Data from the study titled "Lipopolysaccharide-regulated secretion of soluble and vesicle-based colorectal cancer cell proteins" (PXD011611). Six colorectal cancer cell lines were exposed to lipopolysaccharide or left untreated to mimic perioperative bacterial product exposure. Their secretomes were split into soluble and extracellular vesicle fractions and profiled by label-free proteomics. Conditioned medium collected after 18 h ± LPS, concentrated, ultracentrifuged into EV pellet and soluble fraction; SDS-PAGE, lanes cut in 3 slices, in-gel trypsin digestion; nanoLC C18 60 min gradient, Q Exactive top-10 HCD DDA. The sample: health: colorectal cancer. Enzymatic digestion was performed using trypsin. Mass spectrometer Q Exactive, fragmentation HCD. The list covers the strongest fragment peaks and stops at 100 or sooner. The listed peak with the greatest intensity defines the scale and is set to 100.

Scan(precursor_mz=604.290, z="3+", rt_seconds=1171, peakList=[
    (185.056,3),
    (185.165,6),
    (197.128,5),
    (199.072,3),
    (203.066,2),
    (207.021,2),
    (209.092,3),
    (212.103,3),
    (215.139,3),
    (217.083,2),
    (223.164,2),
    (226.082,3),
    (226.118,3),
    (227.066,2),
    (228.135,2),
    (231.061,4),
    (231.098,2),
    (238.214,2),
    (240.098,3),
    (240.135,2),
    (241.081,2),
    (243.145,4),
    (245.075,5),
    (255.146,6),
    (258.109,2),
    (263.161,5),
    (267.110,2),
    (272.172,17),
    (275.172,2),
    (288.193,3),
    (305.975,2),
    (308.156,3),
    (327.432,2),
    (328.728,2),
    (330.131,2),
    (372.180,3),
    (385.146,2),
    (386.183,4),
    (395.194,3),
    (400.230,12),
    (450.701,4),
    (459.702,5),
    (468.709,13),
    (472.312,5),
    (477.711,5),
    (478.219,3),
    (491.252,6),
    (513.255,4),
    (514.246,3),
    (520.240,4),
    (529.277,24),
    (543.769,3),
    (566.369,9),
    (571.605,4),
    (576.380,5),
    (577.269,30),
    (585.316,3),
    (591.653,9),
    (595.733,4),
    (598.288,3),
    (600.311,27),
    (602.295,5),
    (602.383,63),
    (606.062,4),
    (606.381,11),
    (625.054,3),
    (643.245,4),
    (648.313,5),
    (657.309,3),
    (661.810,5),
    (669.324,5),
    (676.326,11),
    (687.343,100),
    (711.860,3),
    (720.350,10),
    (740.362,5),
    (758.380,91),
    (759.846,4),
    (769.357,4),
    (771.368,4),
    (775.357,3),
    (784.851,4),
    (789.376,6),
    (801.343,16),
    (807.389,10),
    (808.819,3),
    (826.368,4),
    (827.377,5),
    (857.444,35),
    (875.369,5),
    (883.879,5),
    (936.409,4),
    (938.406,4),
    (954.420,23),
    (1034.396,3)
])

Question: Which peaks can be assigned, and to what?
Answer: 272.172 is y2, 400.230 is y3, 529.277 is y4, 600.311 is y5, 687.343 is y6, 758.380 is y7, 857.444 is y8, 243.145 is b2, 720.350 is b7, 807.389 is b8, 954.420 is b9, 477.711 is b9^2+, 255.146 is y2-NH3, 669.324 is y6-H2O, 740.362 is y7-H2O, 226.118 is b2-NH3, 308.156 is b6-H2O^2+, 789.376 is b8-H2O, 395.194 is b8-H2O^2+, 936.409 is b9-H2O, 468.709 is b9-H2O^2+, 598.288 is precursor-H2O^3+, 240.098 is internal EQ-H2O, 258.109 is internal EQ

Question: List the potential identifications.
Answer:
1. NKTSTTSSM[+15.9949]VASAEQPR	near certain, 99%

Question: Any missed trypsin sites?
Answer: The enzyme failed to cut after K2, giving a count of 1.